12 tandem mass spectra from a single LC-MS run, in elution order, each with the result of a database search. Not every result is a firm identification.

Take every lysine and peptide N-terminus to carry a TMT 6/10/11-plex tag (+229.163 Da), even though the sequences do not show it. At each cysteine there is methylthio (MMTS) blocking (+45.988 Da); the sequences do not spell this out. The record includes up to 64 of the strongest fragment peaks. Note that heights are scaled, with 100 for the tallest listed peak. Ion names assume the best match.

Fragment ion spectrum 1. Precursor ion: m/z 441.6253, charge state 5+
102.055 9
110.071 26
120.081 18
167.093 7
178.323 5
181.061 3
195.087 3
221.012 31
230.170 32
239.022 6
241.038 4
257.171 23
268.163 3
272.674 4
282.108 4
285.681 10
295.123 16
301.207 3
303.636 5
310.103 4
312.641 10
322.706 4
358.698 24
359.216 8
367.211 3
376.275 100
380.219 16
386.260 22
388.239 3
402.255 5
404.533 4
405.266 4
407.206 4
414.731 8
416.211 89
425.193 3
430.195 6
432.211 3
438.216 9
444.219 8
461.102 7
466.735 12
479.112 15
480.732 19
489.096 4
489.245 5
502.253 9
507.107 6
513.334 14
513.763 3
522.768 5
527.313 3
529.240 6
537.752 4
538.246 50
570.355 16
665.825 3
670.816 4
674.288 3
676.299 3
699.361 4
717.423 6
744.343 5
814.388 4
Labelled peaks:
y1: 376.275
y2: 513.334
y2 2+: 257.171
y3: 570.355
y3 2+: 285.681
y4: 717.423
y4 2+: 359.216
b1: 301.207
b2: 388.239
b3 2+: 272.674
b5 2+: 358.698
b6 2+: 416.211
b7 2+: 480.732
b8 2+: 538.246
b12 2+: 744.343
y5-H2O 2+: 414.731
b3-NH3: 527.313
b5-NH3: 699.361
b6-NH3: 814.388
b6-H2O 2+: 407.206
b8-H2O 2+: 529.240
b11-H2O 2+: 670.816
prec-NH3 5+: 438.216
int(GH-CO): 167.093
int(GH): 195.087
imm E: 102.055
imm H: 110.071
imm F: 120.081
tag ion: 230.170
What it could be:
#1 ASRGDDEDIS[Dehydrated]TEFGHK (long shot, 35%)
#2 ASRGDDEDISTE[Dehydrated]FGHK (long shot, 30%)
#3 ASRGDDEDIST[Dehydrated]EFGHK (long shot, 15%)
#4 something else (long shot, 20%)
Source protein: Histidine-rich calcium-binding protein (Hrc, Q9WVE4) | Neutral mass: 2203.090 Da

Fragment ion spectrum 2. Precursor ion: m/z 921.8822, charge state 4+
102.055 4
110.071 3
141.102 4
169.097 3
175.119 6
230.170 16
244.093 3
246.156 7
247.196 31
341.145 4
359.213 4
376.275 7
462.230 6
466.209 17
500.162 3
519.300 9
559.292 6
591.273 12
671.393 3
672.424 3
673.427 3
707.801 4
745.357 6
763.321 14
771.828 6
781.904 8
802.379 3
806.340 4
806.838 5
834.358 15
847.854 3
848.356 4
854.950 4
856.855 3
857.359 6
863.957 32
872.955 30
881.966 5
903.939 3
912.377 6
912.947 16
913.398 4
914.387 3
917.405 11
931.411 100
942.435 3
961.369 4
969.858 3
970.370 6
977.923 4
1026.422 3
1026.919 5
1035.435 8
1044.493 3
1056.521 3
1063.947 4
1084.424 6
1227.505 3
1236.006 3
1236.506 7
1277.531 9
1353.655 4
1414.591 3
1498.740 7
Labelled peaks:
y1: 175.119
y2: 246.156
y4: 462.230
y5: 591.273
y7: 763.321
y8: 834.358
y9: 931.411
y9 2+: 466.209
y10: 1044.493
b1: 359.213
b3: 559.292
b5: 745.357
b6: 802.379
b7: 917.405
b11: 1277.531
b12: 1414.591
b12 2+: 707.801
b13 2+: 771.828
y9-H2O: 913.398
y9-NH3: 914.387
b14-H2O 2+: 806.340
b14-NH3 2+: 806.838
b15-H2O 2+: 856.855
b15-NH3 2+: 857.359
b17-H2O 2+: 977.923
b18-H2O 2+: 1035.435
b19-H2O 2+: 1063.947
b22-H3PO4 2+: 1236.006
int(PA-CO): 141.102
int(PA): 169.097
int(QD): 244.093
int(PAGD): 341.145
imm E: 102.055
imm H: 110.071
tag ion: 230.170
b22-H3PO4 2+ isotope: 1236.506
What it could be:
#1 EAEGEGN[Deamidated]TGSDHQSTELDGT[Phospho]QDAIPAGDESEAR via the M+1 peak (very likely, 90%)
Source protein: Isoform 2 of Sarcalumenin (Srl, Q7TQ48-1) | Neutral mass: 3683.500 Da (M+1 peak)

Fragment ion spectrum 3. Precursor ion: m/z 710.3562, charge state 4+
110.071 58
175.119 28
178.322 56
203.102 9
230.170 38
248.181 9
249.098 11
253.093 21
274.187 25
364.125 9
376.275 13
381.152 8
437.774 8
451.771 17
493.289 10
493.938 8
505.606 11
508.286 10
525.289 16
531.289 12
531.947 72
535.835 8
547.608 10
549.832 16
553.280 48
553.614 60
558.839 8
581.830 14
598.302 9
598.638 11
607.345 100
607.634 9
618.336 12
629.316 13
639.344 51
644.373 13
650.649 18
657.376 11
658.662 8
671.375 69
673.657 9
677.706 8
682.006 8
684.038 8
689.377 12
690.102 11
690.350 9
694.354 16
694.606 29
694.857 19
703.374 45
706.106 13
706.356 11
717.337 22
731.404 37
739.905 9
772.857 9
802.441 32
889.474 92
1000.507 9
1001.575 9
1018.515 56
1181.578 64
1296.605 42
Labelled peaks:
y1: 175.119
y2: 274.187
y4: 531.289
y5: 644.373
y6: 731.404
y7: 802.441
y8: 889.474
y9: 1018.515
y10: 1181.578
y11: 1296.605
y12 2+: 717.337
b4 2+: 451.771
b5 2+: 525.289
b6 2+: 581.830
b7 2+: 639.344
b8 2+: 703.374
b10 3+: 553.280
b11 3+: 607.634
b12 3+: 650.649
y9-H2O: 1000.507
y13-NH3 2+: 772.857
b8-NH3 2+: 694.857
prec-CH4SO 4+: 694.354
int(HD): 253.093
int(N[Deamidated]QH): 381.152
imm H: 110.071
tag ion: 230.170
b10 3+ isotope: 553.614
prec-CH4SO 4+ isotope: 694.606
What it could be:
#1 GKEEM[Oxidation]LN[Deamidated]QHDYESASLQEVR (very likely, 90%)
#2 GKEEM[Oxidation]LNQ[Deamidated]HDYESASLQEVR (long shot, 5%)
Precursor error: +1.7 ppm | Source protein: Alpha-actinin-3 (Actn3, O88990) | Neutral mass: 2837.396 Da

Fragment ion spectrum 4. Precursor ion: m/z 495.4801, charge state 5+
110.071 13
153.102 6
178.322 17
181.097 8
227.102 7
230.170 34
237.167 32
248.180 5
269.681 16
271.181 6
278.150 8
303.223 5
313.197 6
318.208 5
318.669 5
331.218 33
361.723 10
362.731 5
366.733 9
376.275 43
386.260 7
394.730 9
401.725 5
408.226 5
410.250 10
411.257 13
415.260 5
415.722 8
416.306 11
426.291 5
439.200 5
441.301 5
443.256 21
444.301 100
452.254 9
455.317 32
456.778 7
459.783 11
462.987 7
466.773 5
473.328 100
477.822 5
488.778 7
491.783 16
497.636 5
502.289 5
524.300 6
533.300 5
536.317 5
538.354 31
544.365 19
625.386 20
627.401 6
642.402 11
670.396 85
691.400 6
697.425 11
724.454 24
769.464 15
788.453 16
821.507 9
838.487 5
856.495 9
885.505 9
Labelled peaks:
y1: 376.275
y2: 473.328
y2 2+: 237.167
y3: 544.365
y4: 691.400
y5: 788.453
y5 2+: 394.730
y6: 885.505
y6 2+: 443.256
y7 2+: 491.783
b1: 331.218
b2: 444.301
b4: 670.396
b5: 769.464
y2-H2O: 455.317
y4-CH4SO: 627.401
y5-CH4SO: 724.454
y5-CH4SO 2+: 362.731
y6-CH4SO: 821.507
y6-CH4SO 2+: 411.257
y7-CH4SO 2+: 459.783
y8-H2O 2+: 533.300
b2-H2O: 426.291
b6-H3PO4: 838.487
b9-H3PO4 2+: 697.425
a1: 303.223
a2: 416.306
a4: 642.402
int(PQ[Deamidated]): 227.102
int(PPPM[Oxidation]): 439.200
tag ion: 230.170
What it could be:
#1 TLPQ[Deamidated]VS[Phospho]PKTPPPM[Oxidation]APK (very likely, 90%)
Precursor error: -1.2 ppm | Source protein: Synaptopodin 2-like protein (Synpo2l, Q8BWB1) | Neutral mass: 2472.364 Da

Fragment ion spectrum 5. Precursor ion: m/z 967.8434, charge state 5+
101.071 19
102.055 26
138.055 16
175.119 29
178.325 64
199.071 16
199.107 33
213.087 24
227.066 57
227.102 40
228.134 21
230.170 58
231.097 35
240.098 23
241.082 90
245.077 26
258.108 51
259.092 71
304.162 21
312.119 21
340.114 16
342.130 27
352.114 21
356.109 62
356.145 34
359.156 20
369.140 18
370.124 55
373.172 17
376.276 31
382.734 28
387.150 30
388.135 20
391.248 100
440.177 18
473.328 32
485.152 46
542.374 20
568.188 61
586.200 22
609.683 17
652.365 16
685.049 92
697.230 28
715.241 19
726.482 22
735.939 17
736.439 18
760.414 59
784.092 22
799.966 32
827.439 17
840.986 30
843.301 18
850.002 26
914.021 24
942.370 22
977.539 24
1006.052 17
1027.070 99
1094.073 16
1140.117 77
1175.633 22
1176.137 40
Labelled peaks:
y1: 376.276
y2: 473.328
y4: 726.482
y5 2+: 542.374
y8 2+: 735.939
y9 2+: 799.966
y11 2+: 914.021
y11 3+: 609.683
y10-NH3 2+: 840.986
imm Q: 101.071
imm E: 102.055
tag ion: 230.170
y8 2+ isotope: 736.439
What it could be:
#1 S[Phospho]DEETEQVEEQYEEEEEAQEEEEVQEEEKPRPK via the M+1 peak (long shot, 35%)
#2 SDEET[Phospho]EQVEEQYEEEEEAQEEEEVQEEEKPRPK via the M+1 peak (long shot, 15%)
#3 something else (toss-up, 50%)
Neutral mass: 4834.181 Da (M+1 peak)

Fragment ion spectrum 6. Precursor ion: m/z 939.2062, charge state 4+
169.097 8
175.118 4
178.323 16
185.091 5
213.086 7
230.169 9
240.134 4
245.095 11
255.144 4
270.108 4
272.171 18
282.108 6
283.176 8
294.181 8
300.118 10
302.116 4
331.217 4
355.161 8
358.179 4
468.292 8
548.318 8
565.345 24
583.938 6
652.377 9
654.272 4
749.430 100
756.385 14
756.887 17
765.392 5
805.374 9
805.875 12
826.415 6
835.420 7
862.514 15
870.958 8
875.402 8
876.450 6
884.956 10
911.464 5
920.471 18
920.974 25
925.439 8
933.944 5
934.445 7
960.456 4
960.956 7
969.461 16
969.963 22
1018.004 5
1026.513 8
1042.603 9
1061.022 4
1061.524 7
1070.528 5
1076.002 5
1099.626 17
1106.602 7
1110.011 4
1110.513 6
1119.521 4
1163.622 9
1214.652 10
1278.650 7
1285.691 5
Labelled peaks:
y1: 175.118
y2: 272.171
y4: 468.292
y5: 565.345
y5 2+: 283.176
y6: 652.377
y7: 749.430
y8: 862.514
y10: 1106.602
y11: 1163.622
y12: 1278.650
b1: 331.217
b12 2+: 765.392
b15 2+: 933.944
b16 2+: 969.461
y2-NH3: 255.144
y5-NH3: 548.318
y10-CH4SO: 1042.603
y11-CH4SO: 1099.626
y12-CH4SO: 1214.652
y13-CH4SO: 1285.691
y21-NH3 2+: 1076.002
b12-H2O 2+: 756.385
b14-H3PO4 2+: 835.420
b14-H2O 2+: 875.402
b15-H3PO4 2+: 884.956
b16-H3PO4 2+: 920.471
b16-H2O 2+: 960.456
b16-NH3 2+: 960.956
b18-H3PO4 2+: 1026.513
b19-H2O 2+: 1110.011
b19-NH3 2+: 1110.513
int(AP): 169.097
int(SP): 185.091
int(PD): 213.086
int(PAA): 240.134
int(PM[Oxidation]): 245.095
int(DGP): 270.108
int(PDS-H2O): 282.108
int(PPV): 294.181
int(PDS): 300.118
int(GPM[Oxidation]): 302.116
int(PAAD): 355.161
int(PM[Oxidation]L): 358.179
tag ion: 230.169
b12-H2O 2+ isotope: 756.887
b16-H3PO4 2+ isotope: 920.974
b15 2+ isotope: 934.445
b16 2+ isotope: 969.963
What it could be:
#1 TSLSSLRSEHSN[Deamidated]GT[Phospho]VAPDSPAADGPM[Oxidation]LPSPPVPR (very likely, 90%)
Precursor error: +1.0 ppm | Source protein: Junctophilin-2 (Jph2, Q9ET78) | Neutral mass: 3752.796 Da

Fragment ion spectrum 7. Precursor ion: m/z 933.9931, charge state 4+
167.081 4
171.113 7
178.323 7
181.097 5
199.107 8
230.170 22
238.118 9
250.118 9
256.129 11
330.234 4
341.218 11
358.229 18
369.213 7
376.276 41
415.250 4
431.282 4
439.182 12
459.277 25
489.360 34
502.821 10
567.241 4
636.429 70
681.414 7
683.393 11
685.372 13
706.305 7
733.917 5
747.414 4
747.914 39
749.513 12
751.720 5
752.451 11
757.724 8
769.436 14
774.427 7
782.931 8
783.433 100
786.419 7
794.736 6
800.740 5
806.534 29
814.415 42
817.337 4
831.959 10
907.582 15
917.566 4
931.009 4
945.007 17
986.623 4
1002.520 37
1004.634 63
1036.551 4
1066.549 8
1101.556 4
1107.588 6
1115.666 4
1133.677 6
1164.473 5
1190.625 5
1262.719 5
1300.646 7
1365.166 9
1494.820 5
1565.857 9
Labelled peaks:
y1: 376.276
y2: 489.360
y3: 636.429
y4: 749.513
y5: 806.534
y6: 907.582
y7: 1004.634
y7 2+: 502.821
y8: 1133.677
y9: 1262.719
b1: 358.229
b2: 459.277
b4: 685.372
b5: 814.415
b8 2+: 683.393
b9: 1494.820
b9 2+: 747.914
b10: 1565.857
b10 2+: 783.433
b11 2+: 831.959
b13 2+: 945.007
b14 2+: 1002.520
b16 2+: 1101.556
b20 2+: 1300.646
b21 2+: 1365.166
y7-H2O: 986.623
y8-H2O: 1115.666
b10-H2O 2+: 774.427
a1: 330.234
a2: 431.282
a5: 786.419
int(GI): 171.113
int(TP-H2O): 181.097
int(TP): 199.107
int(PTG-H2O): 238.118
int(PTG): 256.129
int(PTGI): 369.213
int(PPED): 439.182
int(EPPK): 681.414
int(PPKEA): 752.451
tag ion: 230.170
What it could be:
#1 QTPEEPPKEAPPEDQ[Ammonia-loss]SPTAEEPTGIFLK (toss-up, 60%)
#2 something else (toss-up, 40%)
Neutral mass: 3731.943 Da

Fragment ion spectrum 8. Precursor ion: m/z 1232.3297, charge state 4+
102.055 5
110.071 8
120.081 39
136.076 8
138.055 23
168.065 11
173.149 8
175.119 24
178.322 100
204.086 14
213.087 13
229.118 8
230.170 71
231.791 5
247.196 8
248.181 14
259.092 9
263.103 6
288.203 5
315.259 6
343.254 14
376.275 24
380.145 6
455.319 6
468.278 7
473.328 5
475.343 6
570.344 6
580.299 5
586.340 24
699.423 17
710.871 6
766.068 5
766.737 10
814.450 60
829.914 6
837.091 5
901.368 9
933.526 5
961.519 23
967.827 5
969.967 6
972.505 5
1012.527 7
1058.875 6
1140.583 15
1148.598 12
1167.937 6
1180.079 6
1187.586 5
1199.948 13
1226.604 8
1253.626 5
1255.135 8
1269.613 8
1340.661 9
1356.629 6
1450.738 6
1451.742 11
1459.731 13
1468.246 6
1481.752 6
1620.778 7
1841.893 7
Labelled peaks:
y1: 175.119
y3: 468.278
y7: 972.505
y13 2+: 829.914
b1: 343.254
b3: 586.340
b4: 699.423
b5: 814.450
b6: 961.519
b8: 1253.626
y4-NH3: 580.299
y9-H2O: 1140.583
y15-H3PO4: 1841.893
y16-H3PO4 2+: 969.967
y17-H3PO4 2+: 1148.598
a1: 315.259
a6: 933.526
int(PDK): 570.344
imm E: 102.055
imm H: 110.071
imm F: 120.081
imm Y: 136.076
tag ion: 230.170
What it could be:
#1 LNEIDFYEAFM[Oxidation]EEPMTIPDKPNS[Phospho]EEEIVSFVEEHRR via the M+2 peak (toss-up, 55%)
#2 LNEIDFYEAFM[Oxidation]EEPMTIPDKPNSEEEIVS[Phospho]FVEEHRR via the M+2 peak (long shot, 35%)
Source protein: Calsequestrin-1 (Casq1, O09165) | Neutral mass: 4925.290 Da (M+2 peak)

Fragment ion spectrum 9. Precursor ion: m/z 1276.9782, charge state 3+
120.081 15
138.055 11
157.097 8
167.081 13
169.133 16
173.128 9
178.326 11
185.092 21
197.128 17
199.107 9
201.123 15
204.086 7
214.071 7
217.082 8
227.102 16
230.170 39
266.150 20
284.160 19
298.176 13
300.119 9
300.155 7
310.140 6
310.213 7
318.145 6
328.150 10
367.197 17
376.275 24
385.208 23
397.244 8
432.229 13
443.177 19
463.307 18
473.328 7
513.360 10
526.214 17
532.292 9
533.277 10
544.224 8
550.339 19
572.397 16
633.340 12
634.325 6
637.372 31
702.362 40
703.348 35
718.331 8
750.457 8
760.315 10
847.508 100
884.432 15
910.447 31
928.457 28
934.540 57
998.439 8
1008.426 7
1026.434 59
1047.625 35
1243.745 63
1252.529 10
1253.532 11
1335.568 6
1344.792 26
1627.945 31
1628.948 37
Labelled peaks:
y1: 376.275
y2: 463.307
y3: 550.339
y4: 637.372
y5: 750.457
y6: 847.508
y7: 934.540
y8: 1047.625
y10: 1243.745
y11: 1344.792
y14: 1627.945
b2: 432.229
b3: 533.277
b4: 634.325
b7: 1026.434
b5-H3PO4: 703.348
b7-H3PO4: 928.457
b7-H2O: 1008.426
b10-NH3: 1335.568
a7: 998.439
int(PS-CO): 157.097
int(PS-H2O): 167.081
int(VP-CO): 169.133
int(SL-CO): 173.128
int(PS): 185.092
int(VP): 197.128
int(TP): 199.107
int(SL): 201.123
int(N[Deamidated]T): 217.082
int(VPS-H2O): 266.150
int(VPS): 284.160
int(VTP): 298.176
int(LAD): 300.155
int(PVL): 310.213
int(PSVT): 385.208
int(VTPV): 397.244
imm F: 120.081
tag ion: 230.170
y14 isotope: 1628.948
What it could be:
#1 SN[Deamidated]TTS[Phospho]PQPQTDTFSLADVPSVTPVLSPLSSSK via the M+1 peak (very likely, 85%)
#2 something else (long shot, 15%)
Source protein: Muscular LMNA-interacting protein (Mlip, Q5FW52) | Neutral mass: 3827.913 Da (M+1 peak)

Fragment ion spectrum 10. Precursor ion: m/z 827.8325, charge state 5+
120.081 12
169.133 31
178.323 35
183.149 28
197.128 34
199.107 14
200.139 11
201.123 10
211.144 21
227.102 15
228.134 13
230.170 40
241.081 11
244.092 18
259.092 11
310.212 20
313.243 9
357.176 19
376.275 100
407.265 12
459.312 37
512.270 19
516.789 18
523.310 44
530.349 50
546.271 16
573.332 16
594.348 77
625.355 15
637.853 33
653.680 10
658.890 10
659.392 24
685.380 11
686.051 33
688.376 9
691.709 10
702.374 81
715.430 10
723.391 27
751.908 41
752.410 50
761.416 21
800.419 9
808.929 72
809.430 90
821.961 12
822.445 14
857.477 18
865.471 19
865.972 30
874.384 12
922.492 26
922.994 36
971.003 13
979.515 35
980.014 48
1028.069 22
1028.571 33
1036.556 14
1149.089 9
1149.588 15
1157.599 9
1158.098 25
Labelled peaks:
y1: 376.275
y2: 523.310
y3: 594.348
y4: 723.391
b3: 546.271
b5 2+: 516.789
b6 2+: 573.332
b7 2+: 637.853
b8 2+: 702.374
b9 2+: 751.908
b10 2+: 808.929
b11 2+: 865.471
b12 2+: 922.492
b13 2+: 979.515
b16 2+: 1157.599
y2-CH4SO: 459.312
y3-CH4SO: 530.349
y4-CH4SO: 659.392
b10-NH3 2+: 800.419
b13-NH3 2+: 971.003
b16-NH3 2+: 1149.089
int(IPV): 310.212
int(IQD): 357.176
int(PIPV): 407.265
int(PVLSD): 512.270
int(PVLSDL): 625.355
tag ion: 230.170
b9 2+ isotope: 752.410
b10 2+ isotope: 809.430
b11 2+ isotope: 865.972
b12 2+ isotope: 922.994
b13 2+ isotope: 980.014
b16-NH3 2+ isotope: 1149.588
b16 2+ isotope: 1158.098
What it could be:
#1 SNDKELEEVNLNNIQDIPIPVLSDLCEAM[Oxidation]K via the M+2 peak (toss-up, 55%)
#2 SNDKELEEVNLNN[Deamidated]IQDIPIPVLSDLCEAM[Oxidation]K via the M+1 peak (long shot, 25%)
#3 SNDKELEEVNLN[Deamidated]NIQDIPIPVLSDLCEAM[Oxidation]K via the M+1 peak (long shot, 10%)
Source protein: Tropomodulin-4 (Tmod4, Q9JLH8) | Neutral mass: 4134.126 Da (M+2 peak)

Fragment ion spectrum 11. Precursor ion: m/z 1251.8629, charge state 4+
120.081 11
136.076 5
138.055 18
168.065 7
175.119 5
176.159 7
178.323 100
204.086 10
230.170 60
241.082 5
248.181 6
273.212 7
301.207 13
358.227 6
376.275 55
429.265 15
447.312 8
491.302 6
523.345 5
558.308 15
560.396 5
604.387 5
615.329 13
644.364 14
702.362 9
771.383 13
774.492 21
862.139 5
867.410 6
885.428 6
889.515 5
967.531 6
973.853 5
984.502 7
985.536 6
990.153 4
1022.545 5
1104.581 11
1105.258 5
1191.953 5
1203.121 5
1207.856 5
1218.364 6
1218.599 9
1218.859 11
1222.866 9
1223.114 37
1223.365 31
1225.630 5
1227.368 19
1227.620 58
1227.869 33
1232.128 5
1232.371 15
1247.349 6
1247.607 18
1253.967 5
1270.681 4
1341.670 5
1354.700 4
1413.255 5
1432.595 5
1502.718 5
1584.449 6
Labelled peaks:
y1: 376.275
y2: 491.302
y3: 604.387
y5: 774.492
y6: 889.515
y9 2+: 644.364
y15 2+: 967.531
y20 2+: 1413.255
b1: 301.207
b2: 358.227
b3: 429.265
b4: 558.308
b5: 615.329
b6: 702.362
b7-H3PO4: 771.383
b8-H3PO4: 885.428
b9-H3PO4: 984.502
b11-H3PO4: 1218.599
a1: 273.212
prec-H3PO4 4+: 1227.368
prec-NH3 4+: 1247.607
imm F: 120.081
tag ion: 230.170
prec-H3PO4 4+ isotope: 1227.620
prec-H3PO4 4+ 2nd isotope: 1227.869
What it could be:
#1 AGAEGSS[Phospho]NVFSMFDQTQIQ[Deamidated]EFKEAFTVIDQNRDGIIDK (toss-up, 45%)
#2 AGAEGSS[Phospho]NVFSMFDQTQIQEFKEAFTVIDQNRDGIIDK via the M+1 peak (long shot, 25%)
#3 AGAEGSS[Phospho]NVFSMFDQ[Deamidated]TQIQEFKEAFTVIDQNRDGIIDK (long shot, 10%)
#4 AGAEGSS[Phospho]NVFSMFDQTQ[Deamidated]IQEFKEAFTVIDQNRDGIIDK (long shot, 10%)
#5 something else (long shot, 10%)
Source protein: Myosin regulatory light chain 11 (Myl11, P97457) | Neutral mass: 5003.422 Da

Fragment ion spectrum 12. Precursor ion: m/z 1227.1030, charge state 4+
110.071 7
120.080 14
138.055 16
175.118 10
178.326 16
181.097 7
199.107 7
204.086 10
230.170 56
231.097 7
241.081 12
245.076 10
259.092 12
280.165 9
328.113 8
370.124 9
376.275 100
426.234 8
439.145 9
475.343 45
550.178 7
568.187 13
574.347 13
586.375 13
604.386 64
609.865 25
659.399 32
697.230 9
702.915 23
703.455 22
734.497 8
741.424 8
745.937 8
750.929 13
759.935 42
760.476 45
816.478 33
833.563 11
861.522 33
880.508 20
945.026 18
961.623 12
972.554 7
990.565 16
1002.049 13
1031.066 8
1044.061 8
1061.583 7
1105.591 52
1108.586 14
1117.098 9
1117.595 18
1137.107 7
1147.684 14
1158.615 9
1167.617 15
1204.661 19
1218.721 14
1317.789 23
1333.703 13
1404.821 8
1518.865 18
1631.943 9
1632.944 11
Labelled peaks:
y1: 376.275
y2: 475.343
y3: 604.386
y4: 703.455
y5: 760.476
y6: 861.522
y7: 990.565
y8: 1105.591
y9: 1204.661
y10: 1333.703
b2: 734.497
b3: 833.563
b4: 961.623
b6: 1147.684
b6 2+: 574.347
b7: 1218.721
b7 2+: 609.865
b8: 1317.789
b8 2+: 659.399
b9: 1404.821
b9 2+: 702.915
b10: 1518.865
b10 2+: 759.935
b11: 1631.943
b11 2+: 816.478
b12 2+: 880.508
b13 2+: 945.026
b14 2+: 1002.049
y3-H2O: 586.375
y7-H2O: 972.554
b10-H2O 2+: 750.929
b15-NH3 2+: 1044.061
int(PT-H2O): 181.097
int(PT): 199.107
int(ET): 231.097
int(EE-H2O): 241.081
int(DE): 245.076
int(EE): 259.092
int(PTVQ): 426.234
imm F: 120.080
tag ion: 230.170
b11 isotope: 1632.944
What it could be:
#1 FKVQGEAVSNIQENTQT[Phospho]PTVQEESEEEEVDETGVEVK via the M+2 peak (toss-up, 40%)
#2 FKVQGEAVSNIQENTQ[Deamidated]T[Phospho]PTVQEESEEEEVDETGVEVK via the M+1 peak (long shot, 20%)
#3 FKVQGEAVSNIQENTQTPTVQEES[Phospho]EEEEVDETGVEVK via the M+2 peak (long shot, 15%)
#4 FKVQGEAVSNIQENTQTPT[Phospho]VQEESEEEEVDETGVEVK via the M+2 peak (long shot, 10%)
#5 something else (long shot, 15%)
Source protein: Nascent polypeptide-associated complex subunit alpha (Naca, Q60817) | Neutral mass: 4904.383 Da (M+2 peak)

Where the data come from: Sample source (organism): Mus musculus. The study asks how the natural compound Corylin delays aging in mice, using proteome, phosphoproteome and lysine acetylome profiling of quadriceps, kidney and liver from male and female mice. Young, aged, and aged Corylin-treated mice are compared, with samples multiplexed by TMT 10-plex labeling alongside a pooled reference channel. These runs are the phosphoproteome part. Sample conditions: strain: C57BL/6J; material: quadriceps muscle; extract: TiO2 phosphopeptide enrichment (acetyl-lysine flow-through); sex: female; mixed groups: young, aged, aged + Corylin, pooled reference. Protease for the digest: trypsin. The instrument was Orbitrap Fusion Lumos.